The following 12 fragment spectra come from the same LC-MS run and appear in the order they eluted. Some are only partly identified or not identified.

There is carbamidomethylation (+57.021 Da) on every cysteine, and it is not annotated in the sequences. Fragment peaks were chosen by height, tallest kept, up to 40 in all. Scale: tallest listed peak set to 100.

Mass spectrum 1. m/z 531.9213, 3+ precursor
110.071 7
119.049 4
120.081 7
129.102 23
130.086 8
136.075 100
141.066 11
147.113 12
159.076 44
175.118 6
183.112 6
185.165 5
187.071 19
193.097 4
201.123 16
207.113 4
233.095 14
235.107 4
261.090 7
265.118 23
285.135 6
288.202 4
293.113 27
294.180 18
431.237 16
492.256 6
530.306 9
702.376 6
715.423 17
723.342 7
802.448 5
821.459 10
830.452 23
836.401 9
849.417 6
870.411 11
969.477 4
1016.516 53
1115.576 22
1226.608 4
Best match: DAYEVGEDGKVHFK (secure)
Mods: none; Theoretical neutral mass: 1592.7471 Da; Mass error: -3.1 ppm; Explained intensity: 76%
Marked peaks: {"imm. Y": 136.08, "y_9": 1016.52, "a_2": 159.08, "internal-YE": 293.11, "internal-YE-CO": 265.12, "y_7": 830.45, "y_1-H2O": 129.10, "y_10": 1115.58, "b_2": 187.07, "y_2": 294.18, "y_6": 715.42, "y_3": 431.24, "y_1": 147.11, "y_4": 530.31, "y_1-NH3": 130.09, "imm. H": 110.07, "imm. F": 120.08, "internal-HF": 285.14, "internal-AY-CO": 207.11, "internal-AY": 235.11, "y_11-H2O": 1226.61}

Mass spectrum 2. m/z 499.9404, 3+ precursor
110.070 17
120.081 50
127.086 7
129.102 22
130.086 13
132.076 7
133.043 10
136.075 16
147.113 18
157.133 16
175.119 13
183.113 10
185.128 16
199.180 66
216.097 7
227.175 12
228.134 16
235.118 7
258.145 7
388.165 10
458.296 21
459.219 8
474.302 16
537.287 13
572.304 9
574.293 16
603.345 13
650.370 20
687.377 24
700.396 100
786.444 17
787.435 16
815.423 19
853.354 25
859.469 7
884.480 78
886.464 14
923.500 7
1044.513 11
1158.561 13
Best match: IILNCPHLTTSTK (secure)
Mods: only the fixed ones; Theoretical neutral mass: 1496.8021 Da; Mass error: -1.8 ppm; Explained intensity: 41%
Marked peaks: {"y_8": 884.48, "a_2": 199.18, "y_1-H2O": 129.10, "y_6": 650.37, "y_1": 147.11, "imm. H": 110.07, "y_7": 787.44, "y_1-NH3": 130.09, "y_5": 537.29, "y_10": 1158.56, "b_2": 227.18, "y_9": 1044.51, "internal-LNC": 388.17, "imm. C(cam)": 133.04}

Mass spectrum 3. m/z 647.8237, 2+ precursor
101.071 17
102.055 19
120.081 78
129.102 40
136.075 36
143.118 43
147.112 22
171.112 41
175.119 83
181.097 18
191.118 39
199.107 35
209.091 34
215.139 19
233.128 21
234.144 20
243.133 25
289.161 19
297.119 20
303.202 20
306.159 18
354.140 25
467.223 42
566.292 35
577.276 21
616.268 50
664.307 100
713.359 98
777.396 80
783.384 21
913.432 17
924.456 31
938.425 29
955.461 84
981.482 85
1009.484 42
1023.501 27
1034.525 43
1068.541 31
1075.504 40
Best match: EPINQFVYER (secure)
Mods: none; Theoretical neutral mass: 1293.6354 Da; Mass error: -1.9 ppm; Explained intensity: 40%
Marked peaks: {"y_5": 713.36, "y_7": 955.46, "y_1": 175.12, "imm. F": 120.08, "y_3": 467.22, "imm. Y": 136.08, "y_4": 566.29, "a_2": 199.11, "b_2-H2O": 209.09, "y_8": 1068.54, "y_7-NH3": 938.43, "a_1": 102.06, "imm. Q": 101.07}
Probable second peptide in the scan: EGQGFISAAEMR, charge 2, m/z 648.31; its peaks: y_2 306.16, y_5 577.28, y_6 664.31, y_8 924.46, y_9 981.48

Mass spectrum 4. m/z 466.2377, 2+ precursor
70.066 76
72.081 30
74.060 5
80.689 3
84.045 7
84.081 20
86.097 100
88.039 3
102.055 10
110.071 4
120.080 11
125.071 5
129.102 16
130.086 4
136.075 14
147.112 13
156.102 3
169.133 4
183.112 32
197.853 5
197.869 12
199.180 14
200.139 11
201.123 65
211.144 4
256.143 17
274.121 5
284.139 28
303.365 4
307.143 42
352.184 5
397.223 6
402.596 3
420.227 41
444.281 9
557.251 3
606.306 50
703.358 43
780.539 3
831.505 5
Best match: EVPWLCK (secure)
Mods: only the fixed ones; Theoretical neutral mass: 930.4633 Da; Mass error: -2.7 ppm; Explained intensity: 79%
Marked peaks: {"imm. L/I": 86.10, "imm. P": 70.07, "a_2": 201.12, "y_4": 606.31, "y_5": 703.36, "y_2": 307.14, "y_3": 420.23, "imm. V": 72.08, "internal-PW": 284.14, "imm. K-NH3": 84.08, "internal-PW-CO": 256.14, "y_1-H2O": 129.10, "y_1": 147.11, "a_1": 102.06, "imm. E-H2O": 84.05, "internal-PWL": 397.22, "internal-LC": 274.12, "y_5^2+": 352.18, "y_1-NH3": 130.09, "internal-PWLC": 557.25}

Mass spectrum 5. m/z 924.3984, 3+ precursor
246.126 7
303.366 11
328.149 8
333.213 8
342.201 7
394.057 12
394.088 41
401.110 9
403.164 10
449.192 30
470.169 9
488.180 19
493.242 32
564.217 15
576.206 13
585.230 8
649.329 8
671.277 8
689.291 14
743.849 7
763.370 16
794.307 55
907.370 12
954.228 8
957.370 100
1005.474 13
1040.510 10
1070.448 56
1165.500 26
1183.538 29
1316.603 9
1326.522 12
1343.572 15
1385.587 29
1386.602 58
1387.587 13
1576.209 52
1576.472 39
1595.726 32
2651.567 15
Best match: GTQCEIPETCPIGYCQNNGVCSVK (probable)
Mods: only the fixed ones; Theoretical neutral mass: 2770.1819 Da; Mass error: -3.1 ppm; Explained intensity: 34%
Marked peaks: {"b_12": 1386.60, "y_14": 1595.73, "y_4": 493.24, "y_12": 1385.59, "y_10": 1165.50, "internal-PETC": 488.18, "y_7": 763.37, "b_6": 689.29, "b_5": 576.21, "y_9": 1005.47, "internal-CEI": 403.16, "b_6-H2O": 671.28, "y_3": 333.21, "internal-PETCP": 585.23, "internal-PET": 328.15, "y_6": 649.33}
Probable second peptide in the scan: LVEASEQKDDSNLCIIYTEDNCR, charge 3, m/z 924.75; its peaks: b_3 342.20, y_3 449.19, y_4 564.22, y_6 794.31, y_7 957.37, y_8 1070.45, y_9 1183.54, y_10 1343.57

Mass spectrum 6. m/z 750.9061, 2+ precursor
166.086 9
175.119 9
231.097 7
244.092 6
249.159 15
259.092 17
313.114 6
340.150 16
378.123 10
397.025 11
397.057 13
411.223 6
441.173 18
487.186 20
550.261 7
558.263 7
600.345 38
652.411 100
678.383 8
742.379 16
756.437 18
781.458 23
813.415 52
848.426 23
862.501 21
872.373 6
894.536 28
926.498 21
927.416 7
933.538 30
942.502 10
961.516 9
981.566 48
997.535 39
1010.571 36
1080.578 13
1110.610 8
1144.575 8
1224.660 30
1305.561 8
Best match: IYNESIEPPILGR (secure)
Mods: none; Theoretical neutral mass: 1499.7984 Da; Mass error: -0.5 ppm; Explained intensity: 36%
Marked peaks: {"y_6": 652.41, "y_9": 981.57, "y_11": 1224.66, "y_8": 894.54, "y_7": 781.46, "p-NH3^2+": 742.38, "a_2": 249.16, "y_1": 175.12, "y_10": 1110.61}

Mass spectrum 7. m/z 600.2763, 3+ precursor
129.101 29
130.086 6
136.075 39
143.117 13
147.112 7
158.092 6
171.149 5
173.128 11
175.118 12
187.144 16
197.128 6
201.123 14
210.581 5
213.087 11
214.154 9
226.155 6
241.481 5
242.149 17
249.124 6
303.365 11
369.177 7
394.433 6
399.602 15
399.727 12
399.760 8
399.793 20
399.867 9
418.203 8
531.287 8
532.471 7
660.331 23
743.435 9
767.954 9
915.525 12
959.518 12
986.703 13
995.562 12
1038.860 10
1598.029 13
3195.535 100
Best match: LQTLEEDYM[Oxidation]ELENR (probable)
Mods: oxidation on M9; Theoretical neutral mass: 1797.8091 Da; Mass error: -1.1 ppm; Explained intensity: 22%
Marked peaks: {"imm. Y": 136.08, "y_5": 660.33, "b_2": 242.15, "y_1": 175.12, "a_2": 214.15, "y_4": 531.29, "y_3": 418.20, "y_1-NH3": 158.09}

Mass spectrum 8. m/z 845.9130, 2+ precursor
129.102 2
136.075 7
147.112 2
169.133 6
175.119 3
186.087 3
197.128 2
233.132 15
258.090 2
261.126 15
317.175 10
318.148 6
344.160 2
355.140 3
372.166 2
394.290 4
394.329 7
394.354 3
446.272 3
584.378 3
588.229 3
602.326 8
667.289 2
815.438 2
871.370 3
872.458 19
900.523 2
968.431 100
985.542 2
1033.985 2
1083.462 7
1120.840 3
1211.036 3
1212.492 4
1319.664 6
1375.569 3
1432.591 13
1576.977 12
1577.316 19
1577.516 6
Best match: QGWPCYVESPNILK (probable)
Mods: only the fixed ones; Theoretical neutral mass: 1689.8185 Da; Mass error: -4.2 ppm; Explained intensity: 9%; Source protein: NADH dehydrogenase [ubiquinone] iron-sulfur protein 4, mitochondrial (A0A3Q0KCV2)
Marked peaks: {"imm. Y": 136.08, "y_11": 1319.66, "y_5": 584.38, "b_3-NH3": 355.14, "b_2": 186.09, "y_1": 147.11, "b_3": 372.17, "y_1-H2O": 129.10}
Probable second peptide in the scan: M[Oxidation]LGYEDPGFTEMMR, charge 2, m/z 846.86; its peaks: y_1 175.12, b_2 261.13, b_3 318.15, y_5 667.29, y_8 968.43, y_9 1083.46, y_10 1212.49, y_11 1375.57, y_12 1432.59

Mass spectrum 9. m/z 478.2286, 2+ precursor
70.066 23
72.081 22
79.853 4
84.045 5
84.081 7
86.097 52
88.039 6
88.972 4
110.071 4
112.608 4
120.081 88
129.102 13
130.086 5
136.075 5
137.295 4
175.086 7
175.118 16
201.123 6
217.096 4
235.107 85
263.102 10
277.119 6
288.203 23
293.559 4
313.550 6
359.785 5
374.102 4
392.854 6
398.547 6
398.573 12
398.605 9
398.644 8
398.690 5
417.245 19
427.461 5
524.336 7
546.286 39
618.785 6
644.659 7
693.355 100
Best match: DFFEELR (secure)
Mods: none; Theoretical neutral mass: 954.4447 Da; Mass error: -2.1 ppm; Explained intensity: 69%; Source protein: Smp_010250 (G4LUH0)
Marked peaks: {"y_5": 693.36, "imm. F": 120.08, "a_2": 235.11, "imm. L/I": 86.10, "y_4": 546.29, "y_2": 288.20, "y_3": 417.25, "y_1": 175.12, "b_2": 263.10, "internal-FE": 277.12, "a_1": 88.04, "imm. E-H2O": 84.05}

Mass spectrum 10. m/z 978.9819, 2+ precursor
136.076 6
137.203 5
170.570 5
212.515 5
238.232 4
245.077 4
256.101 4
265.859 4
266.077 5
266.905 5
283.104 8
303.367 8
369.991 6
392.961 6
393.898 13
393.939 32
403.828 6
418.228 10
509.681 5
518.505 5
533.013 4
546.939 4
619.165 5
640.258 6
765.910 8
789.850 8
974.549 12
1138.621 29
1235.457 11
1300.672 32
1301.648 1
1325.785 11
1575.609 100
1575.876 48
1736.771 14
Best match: NGQEDIYYLTAASIAEAK (uncertain)
Marked peaks: {"y_12": 1300.67, "y_10": 974.55, "y_4": 418.23, "b_3-NH3": 283.10, "imm. Y": 136.08, "b_6-NH3": 640.26}

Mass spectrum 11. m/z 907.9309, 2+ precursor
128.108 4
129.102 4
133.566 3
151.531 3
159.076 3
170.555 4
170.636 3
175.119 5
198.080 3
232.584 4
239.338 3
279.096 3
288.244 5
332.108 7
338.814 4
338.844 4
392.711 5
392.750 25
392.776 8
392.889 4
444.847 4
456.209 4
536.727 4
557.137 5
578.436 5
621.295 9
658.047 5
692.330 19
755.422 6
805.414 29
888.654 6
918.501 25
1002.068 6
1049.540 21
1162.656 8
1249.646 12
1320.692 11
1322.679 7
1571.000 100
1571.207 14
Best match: TDDYASLMLLATSSGNR (secure)
Mods: none; Theoretical neutral mass: 1813.8516 Da; Mass error: -2.4 ppm; Explained intensity: 34%; Source protein: Beta'-coat protein (A0A3Q0KCM5)
Marked peaks: {"y_8": 805.41, "y_9": 918.50, "y_10": 1049.54, "y_7": 692.33, "y_12": 1249.65, "y_13": 1320.69, "y_6": 621.30, "b_3": 332.11, "y_1": 175.12}

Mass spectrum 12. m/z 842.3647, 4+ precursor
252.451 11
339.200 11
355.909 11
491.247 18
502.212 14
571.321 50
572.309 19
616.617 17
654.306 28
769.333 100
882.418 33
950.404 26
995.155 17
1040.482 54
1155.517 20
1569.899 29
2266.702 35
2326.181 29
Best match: VESGEYDGLVEVANICAMCNDSAIDYNETK (probable)
Mods: only the fixed ones; Theoretical neutral mass: 3365.4374 Da; Mass error: -2.3 ppm; Explained intensity: 56%
Marked peaks: {"y_6": 769.33, "y_9": 1040.48, "y_7": 882.42, "y_5": 654.31, "b_9": 950.40, "y_10": 1155.52, "y_4": 491.25, "b_5": 502.21}

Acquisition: Species of origin: Schistosoma mansoni. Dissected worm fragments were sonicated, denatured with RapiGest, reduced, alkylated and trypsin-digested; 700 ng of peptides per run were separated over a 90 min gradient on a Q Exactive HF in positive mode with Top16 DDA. Sample details: material: esophageal fragment of adult worm; time: adult, 45 days after mouse infection. Proteolytic enzyme: trypsin. Measurements were performed with Q Exactive HF as the instrument.